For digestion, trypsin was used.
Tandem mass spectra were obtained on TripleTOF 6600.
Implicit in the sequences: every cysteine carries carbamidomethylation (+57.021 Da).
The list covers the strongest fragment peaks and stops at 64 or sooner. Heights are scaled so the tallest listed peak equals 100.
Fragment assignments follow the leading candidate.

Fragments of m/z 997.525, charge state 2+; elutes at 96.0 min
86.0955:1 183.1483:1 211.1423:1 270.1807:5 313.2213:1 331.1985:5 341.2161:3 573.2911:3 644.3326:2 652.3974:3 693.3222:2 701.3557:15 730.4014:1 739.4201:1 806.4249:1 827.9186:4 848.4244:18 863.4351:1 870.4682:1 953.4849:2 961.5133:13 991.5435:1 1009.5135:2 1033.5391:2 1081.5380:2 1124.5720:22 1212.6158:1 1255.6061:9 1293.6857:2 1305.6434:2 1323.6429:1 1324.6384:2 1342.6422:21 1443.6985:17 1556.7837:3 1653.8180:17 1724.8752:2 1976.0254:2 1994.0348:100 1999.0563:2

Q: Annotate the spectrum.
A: 331.1985: y3 +PSK, 573.2911: y5 +NQ, 644.3326: y6 +A, 701.3557: y7 +G, 848.4244: y8 +F, 961.5133: y9 +L, 1124.5720: y10 +Y, 1255.6061: y11 +M, 1342.6422: y12 +S, 1443.6985: y13 +T, 1556.7837: y14 +L, 1653.8180: y15 +P, 1724.8752: y16 +A, 270.1807: b3 +LGV, 341.2161: b4 +A, 652.3974: b7 +PLT, 739.4201: b8 +S, 870.4682: b9 +M, 1033.5391: b10 +Y, 1293.6857: b12 +LF, 1324.6384: y12-H2O, 313.2213: a4, 1994.0348: prec, 183.1483: internal-PL-CO, 211.1423: internal-PL, 693.3222: internal-PLTSMY, 86.0955: Imm-L/I

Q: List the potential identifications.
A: LGVAPLTSMYLFGANQPSK 99%